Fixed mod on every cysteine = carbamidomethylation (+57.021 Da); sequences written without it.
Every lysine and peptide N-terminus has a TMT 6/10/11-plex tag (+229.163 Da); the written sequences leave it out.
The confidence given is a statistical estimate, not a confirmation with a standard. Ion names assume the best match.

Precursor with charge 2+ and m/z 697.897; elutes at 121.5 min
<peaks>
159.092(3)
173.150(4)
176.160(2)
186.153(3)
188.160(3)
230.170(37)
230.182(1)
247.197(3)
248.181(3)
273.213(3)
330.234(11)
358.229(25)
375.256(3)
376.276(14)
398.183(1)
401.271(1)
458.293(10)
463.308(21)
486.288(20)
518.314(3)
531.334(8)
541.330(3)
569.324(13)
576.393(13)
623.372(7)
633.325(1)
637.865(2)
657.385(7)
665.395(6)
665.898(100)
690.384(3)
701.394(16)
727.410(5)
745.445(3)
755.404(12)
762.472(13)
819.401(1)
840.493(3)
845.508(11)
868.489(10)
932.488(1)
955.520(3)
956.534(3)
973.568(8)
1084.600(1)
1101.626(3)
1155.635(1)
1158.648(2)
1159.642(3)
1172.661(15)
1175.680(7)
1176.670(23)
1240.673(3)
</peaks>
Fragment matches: 665.898 = prec-CH4SO(2+), 230.170 = whole tag, 358.229 = b1, 463.308 = y2, 486.288 = b2, 376.276 = y1, 569.324 = b3-CH4SO, 762.472 = y4, 576.393 = y3, 755.404 = b4-CH4SO, 845.508 = y5-CH4SO, 330.234 = a1, 868.489 = b5-CH4SO, 458.293 = a2, 973.568 = y6-CH4SO, 955.520 = b6-CH4SO, 159.092 = immonium W, 745.445 = y4-NH3, 932.488 = b5, 633.325 = b3, 819.401 = b4
Putative peptide: QQM[+15.9949]WISK
Certainty: almost certain, 99%
PTMs: oxidation on M3
Molecular formula: C57[13C]8H105N13[15N]2O16S
Calculated mass: 1393.7794 Da
Backbone bonds with an ion: 6 of 6
Order taken from the database: none

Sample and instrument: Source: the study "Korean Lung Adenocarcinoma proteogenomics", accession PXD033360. The origin of the sample is Homo sapiens. Experimental condition: material: lung tissue; clinical group: never-smoker lung adenocarcinoma without EGFR or ALK alteration; extract: tryptic peptides, high-pH reversed-phase fraction, global proteome; fraction: 10. Proteolytic enzyme: trypsin. Precursors were fragmented using HCD; instrument: Q Exactive.